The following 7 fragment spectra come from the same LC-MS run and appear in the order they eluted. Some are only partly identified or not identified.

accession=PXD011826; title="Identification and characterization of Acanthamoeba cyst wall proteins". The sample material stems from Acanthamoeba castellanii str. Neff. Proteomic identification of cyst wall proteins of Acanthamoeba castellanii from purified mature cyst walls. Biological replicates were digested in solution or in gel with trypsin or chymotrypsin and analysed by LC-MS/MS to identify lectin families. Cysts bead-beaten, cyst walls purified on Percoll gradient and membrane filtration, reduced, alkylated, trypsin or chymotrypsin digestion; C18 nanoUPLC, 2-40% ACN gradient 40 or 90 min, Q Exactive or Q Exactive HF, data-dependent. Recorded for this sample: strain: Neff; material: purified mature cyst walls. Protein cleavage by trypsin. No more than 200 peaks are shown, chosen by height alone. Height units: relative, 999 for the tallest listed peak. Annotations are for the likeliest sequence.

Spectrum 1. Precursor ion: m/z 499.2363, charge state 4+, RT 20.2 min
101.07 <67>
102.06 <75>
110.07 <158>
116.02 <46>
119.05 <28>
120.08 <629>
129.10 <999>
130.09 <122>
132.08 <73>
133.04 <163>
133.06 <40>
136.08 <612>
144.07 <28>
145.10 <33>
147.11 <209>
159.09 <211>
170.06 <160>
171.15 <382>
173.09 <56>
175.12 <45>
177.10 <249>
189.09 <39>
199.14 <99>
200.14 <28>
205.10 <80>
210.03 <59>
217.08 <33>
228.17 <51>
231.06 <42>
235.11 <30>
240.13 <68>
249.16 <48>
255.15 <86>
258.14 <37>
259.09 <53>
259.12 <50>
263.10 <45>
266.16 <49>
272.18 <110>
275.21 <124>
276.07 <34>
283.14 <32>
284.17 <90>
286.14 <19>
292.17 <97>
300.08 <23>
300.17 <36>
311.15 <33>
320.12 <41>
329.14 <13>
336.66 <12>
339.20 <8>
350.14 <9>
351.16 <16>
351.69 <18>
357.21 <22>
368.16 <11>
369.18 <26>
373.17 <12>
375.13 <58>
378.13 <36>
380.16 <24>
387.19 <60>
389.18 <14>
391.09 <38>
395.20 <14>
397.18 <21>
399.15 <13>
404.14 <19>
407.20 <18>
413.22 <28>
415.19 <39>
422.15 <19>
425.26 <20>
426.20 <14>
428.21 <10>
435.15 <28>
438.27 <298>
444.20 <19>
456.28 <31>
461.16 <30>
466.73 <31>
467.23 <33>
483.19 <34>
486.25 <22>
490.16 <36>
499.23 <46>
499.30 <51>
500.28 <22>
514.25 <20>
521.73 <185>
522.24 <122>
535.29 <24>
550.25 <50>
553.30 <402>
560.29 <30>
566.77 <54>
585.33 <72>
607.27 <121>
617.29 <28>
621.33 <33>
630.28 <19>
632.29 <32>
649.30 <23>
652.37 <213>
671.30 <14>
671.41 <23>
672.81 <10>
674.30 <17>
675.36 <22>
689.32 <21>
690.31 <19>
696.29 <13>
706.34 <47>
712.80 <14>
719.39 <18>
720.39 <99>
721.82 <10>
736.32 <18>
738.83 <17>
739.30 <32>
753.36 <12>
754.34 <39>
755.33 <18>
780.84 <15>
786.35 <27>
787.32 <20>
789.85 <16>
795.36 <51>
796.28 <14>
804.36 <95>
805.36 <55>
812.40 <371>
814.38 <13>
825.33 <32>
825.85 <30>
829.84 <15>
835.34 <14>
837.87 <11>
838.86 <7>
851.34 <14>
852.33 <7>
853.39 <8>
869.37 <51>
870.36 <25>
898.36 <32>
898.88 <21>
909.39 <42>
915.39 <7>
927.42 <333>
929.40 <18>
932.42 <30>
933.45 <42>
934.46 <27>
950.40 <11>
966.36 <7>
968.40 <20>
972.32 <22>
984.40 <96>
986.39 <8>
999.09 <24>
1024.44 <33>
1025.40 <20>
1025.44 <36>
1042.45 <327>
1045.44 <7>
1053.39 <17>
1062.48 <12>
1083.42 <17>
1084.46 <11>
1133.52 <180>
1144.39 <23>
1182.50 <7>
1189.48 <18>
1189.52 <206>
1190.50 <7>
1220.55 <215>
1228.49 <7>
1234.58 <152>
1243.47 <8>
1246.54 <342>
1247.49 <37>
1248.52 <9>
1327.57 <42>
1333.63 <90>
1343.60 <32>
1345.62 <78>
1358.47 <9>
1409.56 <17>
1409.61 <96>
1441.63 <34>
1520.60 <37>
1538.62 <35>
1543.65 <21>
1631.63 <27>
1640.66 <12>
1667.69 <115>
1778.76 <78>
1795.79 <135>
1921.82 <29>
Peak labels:
- 102.06: E immonium
- 120.08: F immonium
- 129.10: y1-H2O
- 130.09: y1-NH3
- 133.04: C(cam) immonium
- 136.08: Y immonium
- 147.11: y1
- 171.15: a2
- 177.10: int. GF-CO
- 199.14: b2
- 205.10: int. GF
- 228.17: int. VK
- 231.06: int. DD
- 235.11: int. FD-CO
- 240.13: int. KE-H2O
- 258.14: int. KE
- 259.09: int. EE
- 263.10: int. FD
- 275.21: y2
- 276.07: int. DC(+57.02)
- 292.17: int. YK
- 320.12: int. GFD
- 339.20: int. VKE-H2O
- 350.14: int. EYG
- 357.21: int. VKE
- 368.16: int. YGF
- 369.18: int. KEE-H2O
- 375.13: int. DC(+57.02)V
- 378.13: int. FDD
- 387.19: int. KEE
- 391.09: int. DDC(+57.02)
- 397.18: y9+++
- 422.15: int. EEY
- 435.15: int. GFDD
- 438.27: y3
- 456.28: b4
- 483.19: int. YGFD
- 490.16: int. DDC(+57.02)V
- 521.73: y8++
- 535.29: y4-H2O
- 550.25: int. KEEY
- 553.30: y4
- 585.33: b5
- 632.29: y15+++
- 652.37: y5
- 812.40: y6
- 927.42: y7
- 1024.44: y8-H2O
- 1025.44: y8-H2O M+1
- 1042.45: y8
- 1189.52: y9
- 1246.54: y10
- 1409.61: y11
- 1441.63: b12
- 1667.69: y13
- 1778.76: y14-NH3
- 1795.79: y14
Best match: VVKEEYGFDDC(+57.02)VDYKK
Conf.: 99%
Other contenders: n/a
Chemical formula: C89H132N20O30S
Error: +1.1 ppm
Residues whose order the peaks leave open: none
Looks chimeric with: WLDTNQTAEKDEFEHK [z=4] - y2 284.17, b2 300.17, y3 413.22, y4 560.29, y5 689.32, y6 804.36

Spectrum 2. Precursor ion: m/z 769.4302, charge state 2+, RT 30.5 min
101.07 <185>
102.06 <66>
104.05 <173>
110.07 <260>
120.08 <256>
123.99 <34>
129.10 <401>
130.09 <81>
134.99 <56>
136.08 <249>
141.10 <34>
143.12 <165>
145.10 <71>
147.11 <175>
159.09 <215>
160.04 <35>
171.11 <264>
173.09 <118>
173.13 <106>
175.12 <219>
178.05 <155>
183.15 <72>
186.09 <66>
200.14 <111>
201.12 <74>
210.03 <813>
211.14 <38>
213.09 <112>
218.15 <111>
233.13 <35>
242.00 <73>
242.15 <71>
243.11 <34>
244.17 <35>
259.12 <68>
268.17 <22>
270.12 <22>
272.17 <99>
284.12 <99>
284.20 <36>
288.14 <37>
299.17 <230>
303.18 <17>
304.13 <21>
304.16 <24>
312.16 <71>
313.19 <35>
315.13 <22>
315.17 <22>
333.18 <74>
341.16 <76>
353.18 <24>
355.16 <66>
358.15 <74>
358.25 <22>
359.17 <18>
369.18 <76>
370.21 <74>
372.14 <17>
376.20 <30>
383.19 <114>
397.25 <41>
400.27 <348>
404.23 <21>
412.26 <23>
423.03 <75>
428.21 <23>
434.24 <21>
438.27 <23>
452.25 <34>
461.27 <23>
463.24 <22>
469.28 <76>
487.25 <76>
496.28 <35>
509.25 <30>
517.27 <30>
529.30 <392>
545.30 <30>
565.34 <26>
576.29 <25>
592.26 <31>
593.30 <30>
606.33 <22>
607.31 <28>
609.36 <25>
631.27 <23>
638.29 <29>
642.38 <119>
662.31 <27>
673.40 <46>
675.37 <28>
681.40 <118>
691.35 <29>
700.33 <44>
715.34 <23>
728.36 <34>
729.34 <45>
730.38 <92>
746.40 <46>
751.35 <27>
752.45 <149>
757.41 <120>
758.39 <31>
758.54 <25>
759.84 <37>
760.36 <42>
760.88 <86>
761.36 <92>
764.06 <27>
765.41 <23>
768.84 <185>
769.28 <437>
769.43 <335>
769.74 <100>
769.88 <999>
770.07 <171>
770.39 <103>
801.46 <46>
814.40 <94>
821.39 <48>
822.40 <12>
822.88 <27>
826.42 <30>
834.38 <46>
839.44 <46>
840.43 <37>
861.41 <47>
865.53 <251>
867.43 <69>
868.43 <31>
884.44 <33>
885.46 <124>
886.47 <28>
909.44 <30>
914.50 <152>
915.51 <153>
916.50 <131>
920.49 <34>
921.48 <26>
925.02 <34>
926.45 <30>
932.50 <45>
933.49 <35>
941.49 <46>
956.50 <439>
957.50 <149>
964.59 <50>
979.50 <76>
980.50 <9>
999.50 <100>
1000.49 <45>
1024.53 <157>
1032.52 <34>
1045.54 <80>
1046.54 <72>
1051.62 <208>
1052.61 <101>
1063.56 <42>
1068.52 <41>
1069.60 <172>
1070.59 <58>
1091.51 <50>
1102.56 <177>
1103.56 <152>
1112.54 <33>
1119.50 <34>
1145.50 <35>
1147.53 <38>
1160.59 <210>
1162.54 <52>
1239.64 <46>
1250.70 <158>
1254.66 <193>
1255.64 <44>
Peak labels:
- 101.07: Q immonium
- 129.10: y1-H2O
- 130.09: y1-NH3
- 143.12: a2
- 147.11: y1
- 171.11: b2
- 200.14: y2-H2O
- 201.12: y2-NH3
- 218.15: y2
- 284.20: b3
- 299.17: int. LGQ
- 312.16: int. PVD
- 313.19: int. QIA
- 315.13: int. AQD
- 315.17: y3-H2O
- 333.18: y3
- 370.21: y7-H2O++
- 383.19: int. PVDA
- 412.26: int. LGQI
- 428.21: int. IAQD
- 452.25: b5-NH3
- 469.28: b5
- 529.30: y5
- 565.34: b6-NH3
- 642.38: y6
- 675.37: y13-H2O++
- 757.41: y7
- 769.43: p++
- 885.46: y8
- 956.50: y9
- 1069.60: y10
- 1254.66: y12
Best match: AVLGQIAQDLPVDAK
Conf.: 99%
Other contenders: n/a
Chemical formula: C68H116N18O22
Error: -3.5 ppm
Residues whose order the peaks leave open: A1-V2, G4-Q5, P11-V12

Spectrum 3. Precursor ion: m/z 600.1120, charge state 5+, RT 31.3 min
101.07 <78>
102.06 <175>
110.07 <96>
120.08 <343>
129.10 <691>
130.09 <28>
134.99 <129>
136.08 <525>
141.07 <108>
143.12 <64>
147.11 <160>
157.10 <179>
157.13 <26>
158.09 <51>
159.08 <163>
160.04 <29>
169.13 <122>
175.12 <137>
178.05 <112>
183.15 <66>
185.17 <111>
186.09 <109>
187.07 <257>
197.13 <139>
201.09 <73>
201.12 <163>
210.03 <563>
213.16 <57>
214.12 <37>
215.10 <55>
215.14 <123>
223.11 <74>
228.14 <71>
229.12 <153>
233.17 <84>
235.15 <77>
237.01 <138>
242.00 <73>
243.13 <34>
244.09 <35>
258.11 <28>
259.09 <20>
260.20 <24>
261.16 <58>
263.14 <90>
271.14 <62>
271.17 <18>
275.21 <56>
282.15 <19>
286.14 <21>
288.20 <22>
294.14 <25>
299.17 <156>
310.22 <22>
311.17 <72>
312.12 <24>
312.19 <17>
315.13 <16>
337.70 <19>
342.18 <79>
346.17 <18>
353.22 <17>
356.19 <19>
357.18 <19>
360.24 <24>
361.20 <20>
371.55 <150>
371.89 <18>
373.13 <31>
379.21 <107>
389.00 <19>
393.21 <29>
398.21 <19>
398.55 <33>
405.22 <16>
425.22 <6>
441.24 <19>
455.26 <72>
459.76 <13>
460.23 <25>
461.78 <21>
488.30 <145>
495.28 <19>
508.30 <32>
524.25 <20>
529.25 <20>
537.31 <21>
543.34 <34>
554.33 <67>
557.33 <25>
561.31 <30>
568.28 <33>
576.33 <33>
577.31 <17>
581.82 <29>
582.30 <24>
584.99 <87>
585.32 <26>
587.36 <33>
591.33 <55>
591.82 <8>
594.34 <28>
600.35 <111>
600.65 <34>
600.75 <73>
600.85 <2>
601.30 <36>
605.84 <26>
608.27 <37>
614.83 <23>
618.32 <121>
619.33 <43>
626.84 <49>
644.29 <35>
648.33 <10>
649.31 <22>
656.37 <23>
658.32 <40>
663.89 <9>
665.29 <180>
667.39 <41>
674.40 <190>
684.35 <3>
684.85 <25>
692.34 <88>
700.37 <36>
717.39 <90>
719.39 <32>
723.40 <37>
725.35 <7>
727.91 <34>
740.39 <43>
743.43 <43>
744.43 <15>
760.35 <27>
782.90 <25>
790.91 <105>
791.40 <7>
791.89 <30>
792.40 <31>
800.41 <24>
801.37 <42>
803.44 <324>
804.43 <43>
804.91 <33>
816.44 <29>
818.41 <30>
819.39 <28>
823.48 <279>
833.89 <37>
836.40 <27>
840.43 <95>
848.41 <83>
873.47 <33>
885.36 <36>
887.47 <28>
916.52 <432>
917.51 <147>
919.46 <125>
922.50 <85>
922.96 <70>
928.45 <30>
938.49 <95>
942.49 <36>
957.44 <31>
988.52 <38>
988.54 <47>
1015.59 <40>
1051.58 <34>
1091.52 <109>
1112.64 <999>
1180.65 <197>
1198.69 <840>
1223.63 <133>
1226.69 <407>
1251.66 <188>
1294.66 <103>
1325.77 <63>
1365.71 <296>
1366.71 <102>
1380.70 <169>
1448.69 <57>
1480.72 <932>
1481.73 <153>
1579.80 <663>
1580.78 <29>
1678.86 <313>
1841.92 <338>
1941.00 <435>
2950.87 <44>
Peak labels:
- 101.07: Q immonium
- 102.06: E immonium
- 158.09: y1-NH3
- 159.08: a2
- 175.12: y1
- 186.09: int. GAG
- 187.07: b2
- 228.14: int. GAV
- 244.09: b3
- 258.11: int. EGA
- 286.14: int. VEG
- 311.17: int. VNP
- 337.70: y7++
- 342.18: int. GAVN
- 356.19: int. QNL
- 357.18: int. VEGA
- 360.24: y3
- 371.55: y11+++
- 371.89: y11+++ M+1
- 393.21: y8-H2O++
- 488.30: y5
- 508.30: y10++
- 587.36: y6
- 649.31: b12-H2O++
- 803.44: y8
- 804.43: y8 M+1
- 836.40: b16++
- 916.52: y9
- 957.44: b9
- 1015.59: y10
- 1112.64: y11
- 1226.69: y12
- 1325.77: y13
Best match: GEGEQTQNLKETVEGAVNPVLESVGAGKR
Conf.: 90%
Other contenders: n/a
Chemical formula: C125H210N38O47
Error: +0.9 ppm
Residues whose order the peaks leave open: G1-E2, E4-L9, K10-A16, G25-A26, G27-K28

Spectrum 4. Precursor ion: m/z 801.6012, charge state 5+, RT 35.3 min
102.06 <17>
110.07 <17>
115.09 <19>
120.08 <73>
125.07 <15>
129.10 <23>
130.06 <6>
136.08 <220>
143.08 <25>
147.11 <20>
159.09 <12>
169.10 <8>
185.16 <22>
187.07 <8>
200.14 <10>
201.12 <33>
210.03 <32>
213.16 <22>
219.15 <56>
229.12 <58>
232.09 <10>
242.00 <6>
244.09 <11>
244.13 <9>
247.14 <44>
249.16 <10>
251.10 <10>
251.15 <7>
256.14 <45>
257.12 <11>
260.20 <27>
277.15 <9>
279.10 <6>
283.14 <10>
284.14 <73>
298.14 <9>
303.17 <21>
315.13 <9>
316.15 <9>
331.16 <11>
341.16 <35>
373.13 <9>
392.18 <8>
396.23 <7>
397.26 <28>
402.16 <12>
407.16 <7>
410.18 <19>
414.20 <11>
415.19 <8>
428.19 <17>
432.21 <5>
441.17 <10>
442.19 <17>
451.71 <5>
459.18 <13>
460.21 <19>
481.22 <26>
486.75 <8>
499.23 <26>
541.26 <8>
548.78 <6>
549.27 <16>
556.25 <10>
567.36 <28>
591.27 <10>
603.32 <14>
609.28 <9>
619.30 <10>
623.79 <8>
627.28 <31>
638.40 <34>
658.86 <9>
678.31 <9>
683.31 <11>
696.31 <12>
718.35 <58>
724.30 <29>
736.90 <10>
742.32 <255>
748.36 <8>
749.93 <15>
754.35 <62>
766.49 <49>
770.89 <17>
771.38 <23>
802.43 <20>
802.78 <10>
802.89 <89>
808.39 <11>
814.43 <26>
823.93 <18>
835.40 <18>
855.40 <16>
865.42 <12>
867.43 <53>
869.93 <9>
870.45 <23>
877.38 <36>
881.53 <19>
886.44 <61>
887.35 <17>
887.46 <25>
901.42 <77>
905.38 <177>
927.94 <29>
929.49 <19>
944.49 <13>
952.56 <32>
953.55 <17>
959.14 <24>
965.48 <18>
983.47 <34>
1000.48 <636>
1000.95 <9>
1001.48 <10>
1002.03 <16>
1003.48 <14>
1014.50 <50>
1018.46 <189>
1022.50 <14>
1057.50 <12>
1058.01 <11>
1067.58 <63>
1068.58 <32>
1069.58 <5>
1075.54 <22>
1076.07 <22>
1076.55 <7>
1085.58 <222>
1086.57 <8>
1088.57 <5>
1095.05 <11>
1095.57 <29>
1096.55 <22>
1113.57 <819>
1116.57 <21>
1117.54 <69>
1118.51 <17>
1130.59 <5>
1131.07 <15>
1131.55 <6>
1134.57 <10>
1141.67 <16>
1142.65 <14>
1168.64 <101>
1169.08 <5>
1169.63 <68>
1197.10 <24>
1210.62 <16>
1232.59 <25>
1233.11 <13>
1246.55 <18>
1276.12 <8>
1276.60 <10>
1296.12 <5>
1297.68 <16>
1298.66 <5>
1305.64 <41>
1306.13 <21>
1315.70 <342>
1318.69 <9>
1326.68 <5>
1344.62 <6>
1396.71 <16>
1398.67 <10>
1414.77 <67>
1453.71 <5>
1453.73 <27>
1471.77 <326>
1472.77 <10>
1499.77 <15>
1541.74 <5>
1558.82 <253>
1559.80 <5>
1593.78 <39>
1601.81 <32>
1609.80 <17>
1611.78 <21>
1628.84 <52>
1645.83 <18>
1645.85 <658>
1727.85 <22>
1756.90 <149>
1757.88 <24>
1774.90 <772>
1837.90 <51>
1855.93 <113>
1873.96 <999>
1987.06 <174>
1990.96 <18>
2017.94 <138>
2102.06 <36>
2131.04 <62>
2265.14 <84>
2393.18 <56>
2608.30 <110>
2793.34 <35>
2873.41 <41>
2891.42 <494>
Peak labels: no assignments
Best match: no confident match

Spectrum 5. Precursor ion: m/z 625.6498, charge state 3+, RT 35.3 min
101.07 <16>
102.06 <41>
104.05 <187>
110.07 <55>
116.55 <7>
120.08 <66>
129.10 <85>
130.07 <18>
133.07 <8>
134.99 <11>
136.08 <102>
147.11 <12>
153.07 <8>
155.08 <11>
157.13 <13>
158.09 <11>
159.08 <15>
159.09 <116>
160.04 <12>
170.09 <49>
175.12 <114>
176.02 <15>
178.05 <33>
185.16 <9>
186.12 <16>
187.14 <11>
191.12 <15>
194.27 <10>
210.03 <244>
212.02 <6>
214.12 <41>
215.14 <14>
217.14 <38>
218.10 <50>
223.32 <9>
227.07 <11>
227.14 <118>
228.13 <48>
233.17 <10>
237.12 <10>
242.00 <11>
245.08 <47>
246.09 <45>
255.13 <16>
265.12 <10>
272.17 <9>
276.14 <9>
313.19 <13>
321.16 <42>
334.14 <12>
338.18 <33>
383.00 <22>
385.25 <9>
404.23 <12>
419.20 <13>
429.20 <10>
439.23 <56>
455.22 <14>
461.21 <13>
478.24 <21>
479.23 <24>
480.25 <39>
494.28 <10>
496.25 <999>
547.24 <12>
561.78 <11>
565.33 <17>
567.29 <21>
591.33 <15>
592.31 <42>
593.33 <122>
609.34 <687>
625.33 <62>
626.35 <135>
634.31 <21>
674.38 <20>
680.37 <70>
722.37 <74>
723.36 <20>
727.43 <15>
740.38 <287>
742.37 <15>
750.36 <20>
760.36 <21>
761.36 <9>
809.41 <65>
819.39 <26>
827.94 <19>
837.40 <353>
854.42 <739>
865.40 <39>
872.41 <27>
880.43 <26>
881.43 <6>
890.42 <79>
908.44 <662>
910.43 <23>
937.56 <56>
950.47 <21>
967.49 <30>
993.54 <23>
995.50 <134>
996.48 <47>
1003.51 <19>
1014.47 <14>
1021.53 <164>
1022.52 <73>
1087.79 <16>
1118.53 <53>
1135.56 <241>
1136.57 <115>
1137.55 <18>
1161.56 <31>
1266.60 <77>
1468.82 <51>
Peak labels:
- 102.06: E immonium
- 104.05: M immonium
- 136.08: Y immonium
- 158.09: y1-NH3
- 159.08: int. GT
- 159.09: b3++
- 175.12: y1
- 218.10: int. NM-CO
- 227.07: int. ED-H2O
- 228.13: int. IN
- 237.12: int. TY-CO
- 245.08: int. ED
- 246.09: int. NM
- 265.12: int. TY
- 321.16: y2-NH3
- 338.18: y2
- 419.20: b7++
- 429.20: int. IEDA
- 439.23: y3
- 478.24: y4-H2O
- 479.23: y4-NH3
- 480.25: b4
- 496.25: y4
- 591.33: y5-H2O
- 592.31: y5-NH3
- 593.33: b5
- 609.34: y5
- 722.37: b6
- 740.38: y6
- 819.39: b7-H2O
- 837.40: b7
- 854.42: y7
- 890.42: b8-H2O
- 908.44: b8
- 950.47: y8-NH3
- 1003.51: b9-H2O
- 1021.53: b9
- 1118.53: b10-NH3
- 1135.56: b10
- 1136.57: b10 M+1
- 1266.60: b11
Best match: KSTYIEDAINMLGTYR
Conf.: 99%
Other contenders: n/a
Chemical formula: C82H131N21O27S
Error: +1.7 ppm
Residues whose order the peaks leave open: K1-T3

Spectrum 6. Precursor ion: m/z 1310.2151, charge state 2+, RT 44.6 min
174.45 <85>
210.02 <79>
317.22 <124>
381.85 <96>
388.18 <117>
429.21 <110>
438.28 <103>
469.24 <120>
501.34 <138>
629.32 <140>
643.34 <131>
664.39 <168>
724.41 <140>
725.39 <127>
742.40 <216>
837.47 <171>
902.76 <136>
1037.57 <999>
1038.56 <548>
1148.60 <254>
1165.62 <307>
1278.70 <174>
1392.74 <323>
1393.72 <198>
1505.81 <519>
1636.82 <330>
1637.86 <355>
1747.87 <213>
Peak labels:
- 317.22: y3
- 469.24: b5-H2O
- 501.34: y5
- 629.32: b7
- 664.39: y6
- 724.41: b8-H2O
- 725.39: b8-NH3
- 742.40: b8
- 837.47: b9-H2O
- 1037.57: y9
- 1148.60: y10-NH3
- 1165.62: y10
- 1278.70: y11
- 1392.74: y12
- 1505.81: y13
- 1747.87: y15-NH3
Best match: VTASQAALLQMLNIQPFEYALAVK
Conf.: 90%
Other contenders: n/a
Chemical formula: C120H195N29O34S
Error: +0.6 ppm
Residues whose order the peaks leave open: V1-A7, L9-M11, P16-E18, A20-L21, A22-K24

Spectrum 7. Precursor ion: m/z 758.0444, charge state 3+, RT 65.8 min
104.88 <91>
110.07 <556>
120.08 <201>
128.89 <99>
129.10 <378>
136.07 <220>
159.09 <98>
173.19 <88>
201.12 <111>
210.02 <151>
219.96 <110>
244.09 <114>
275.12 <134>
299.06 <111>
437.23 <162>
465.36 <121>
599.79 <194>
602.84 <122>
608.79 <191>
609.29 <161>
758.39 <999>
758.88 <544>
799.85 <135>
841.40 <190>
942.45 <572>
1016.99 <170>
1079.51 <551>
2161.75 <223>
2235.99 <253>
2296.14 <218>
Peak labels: no assignments
Best match: no peptide assigned